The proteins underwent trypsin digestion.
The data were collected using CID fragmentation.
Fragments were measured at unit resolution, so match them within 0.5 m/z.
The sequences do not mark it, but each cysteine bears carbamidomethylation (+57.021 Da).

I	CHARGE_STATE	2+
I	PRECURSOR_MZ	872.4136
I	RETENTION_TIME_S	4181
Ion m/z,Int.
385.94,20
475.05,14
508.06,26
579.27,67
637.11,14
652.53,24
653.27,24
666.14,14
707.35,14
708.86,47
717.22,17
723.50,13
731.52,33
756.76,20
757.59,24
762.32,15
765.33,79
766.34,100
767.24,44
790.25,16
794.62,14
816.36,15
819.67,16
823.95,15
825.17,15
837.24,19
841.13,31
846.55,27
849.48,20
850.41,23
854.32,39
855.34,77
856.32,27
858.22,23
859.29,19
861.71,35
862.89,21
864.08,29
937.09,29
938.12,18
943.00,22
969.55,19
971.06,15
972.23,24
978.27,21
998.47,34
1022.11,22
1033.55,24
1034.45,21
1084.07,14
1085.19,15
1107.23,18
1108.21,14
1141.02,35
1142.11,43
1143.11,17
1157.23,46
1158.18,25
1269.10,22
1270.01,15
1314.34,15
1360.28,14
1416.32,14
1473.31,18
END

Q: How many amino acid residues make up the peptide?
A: 14 residues in total.

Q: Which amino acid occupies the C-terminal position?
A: Residue: lysine (K).

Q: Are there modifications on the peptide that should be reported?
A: No, none to report.

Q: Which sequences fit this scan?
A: TILFQGFNWESCNK - almost certain, 99%

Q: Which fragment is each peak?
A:
475.05	b4
508.06	y4
637.11	y5
708.86	y11++
765.33	y12++
790.25	b7-NH3
937.09	y7
938.12	y7 isotope
1084.07	y8
1107.23	b9
1108.21	b9 isotope
1141.02	y9
1269.10	y10
1270.01	y10 isotope
1416.32	y11